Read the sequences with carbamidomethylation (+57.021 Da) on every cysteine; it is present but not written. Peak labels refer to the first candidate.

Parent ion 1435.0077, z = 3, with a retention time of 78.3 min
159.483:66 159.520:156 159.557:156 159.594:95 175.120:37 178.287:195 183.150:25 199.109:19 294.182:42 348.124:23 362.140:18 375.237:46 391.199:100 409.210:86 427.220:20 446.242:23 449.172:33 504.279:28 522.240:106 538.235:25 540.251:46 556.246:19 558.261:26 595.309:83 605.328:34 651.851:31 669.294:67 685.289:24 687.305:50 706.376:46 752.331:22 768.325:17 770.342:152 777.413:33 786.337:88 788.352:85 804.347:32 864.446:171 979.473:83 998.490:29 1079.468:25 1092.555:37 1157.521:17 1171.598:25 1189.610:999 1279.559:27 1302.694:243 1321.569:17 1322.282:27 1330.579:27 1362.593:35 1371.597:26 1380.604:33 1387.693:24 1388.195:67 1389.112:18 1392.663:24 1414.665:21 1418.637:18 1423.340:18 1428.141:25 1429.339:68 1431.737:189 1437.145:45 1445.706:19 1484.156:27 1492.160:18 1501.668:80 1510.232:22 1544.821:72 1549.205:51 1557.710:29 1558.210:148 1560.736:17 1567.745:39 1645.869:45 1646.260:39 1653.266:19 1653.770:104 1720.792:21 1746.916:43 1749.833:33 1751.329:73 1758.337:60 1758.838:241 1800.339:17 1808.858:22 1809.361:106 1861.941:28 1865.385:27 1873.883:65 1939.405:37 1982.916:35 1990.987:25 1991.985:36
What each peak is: none
Sequence: unknown
Observed mass: 4302.001 Da

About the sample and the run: The analysed material came from Escherichia coli. Experimental condition: fraction: peptide SEC fraction 5. Digestion was done with trypsin. Note that the data were acquired on Orbitrap Fusion Lumos with HCD fragmentation.